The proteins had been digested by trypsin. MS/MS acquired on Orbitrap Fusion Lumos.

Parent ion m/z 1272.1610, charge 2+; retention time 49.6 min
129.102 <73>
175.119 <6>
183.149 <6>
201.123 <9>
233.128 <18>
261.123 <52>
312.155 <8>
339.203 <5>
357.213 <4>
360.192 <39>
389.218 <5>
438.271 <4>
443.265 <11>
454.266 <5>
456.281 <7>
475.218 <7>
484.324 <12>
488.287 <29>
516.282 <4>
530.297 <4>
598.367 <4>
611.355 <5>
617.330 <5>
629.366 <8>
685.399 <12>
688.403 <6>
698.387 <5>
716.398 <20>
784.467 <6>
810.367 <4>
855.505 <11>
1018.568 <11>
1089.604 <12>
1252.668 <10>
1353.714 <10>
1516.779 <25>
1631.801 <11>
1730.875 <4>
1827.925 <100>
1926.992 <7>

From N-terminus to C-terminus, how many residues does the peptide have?
It contains 22 residues.

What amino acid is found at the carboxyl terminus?
Arginine (R).

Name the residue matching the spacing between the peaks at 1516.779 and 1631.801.
The separation is 115.022, consistent with aspartate (D) at residue mass 115.027.

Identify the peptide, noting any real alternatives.
DIKPYVPVDYTYAYVASNPIVR (98%)

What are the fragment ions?
175.119 -> y1 | 484.324 -> y4 | 598.367 -> y5 | 685.399 -> y6 | 855.505 -> y8 | 1018.568 -> y9 | 1089.604 -> y10 | 1252.668 -> y11 | 1353.714 -> y12 | 1516.779 -> y13 | 1631.801 -> y14 | 1730.875 -> y15 | 1827.925 -> y16 | 1926.992 -> y17 | 357.213 -> b3 | 454.266 -> b4 | 617.330 -> b5 | 716.398 -> b6 | 339.203 -> b3-H2O | 698.387 -> b6-H2O | 201.123 -> a2 | 688.403 -> a6 | 233.128 -> int(PY-CO) | 261.123 -> int(PY) | 312.155 -> int(PVD) | 360.192 -> int(PYV) | 389.218 -> int(KPY) | 475.218 -> int(PVDY) | 488.287 -> int(KPYV)

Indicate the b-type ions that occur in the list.
b3, b4, b5 and b6.

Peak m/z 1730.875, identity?
m/z 1730.875: y15, the last 15 residues (VDYTYAYVASNPIVR), charge 1+.

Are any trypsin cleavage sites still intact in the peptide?
Missed cleavages: none.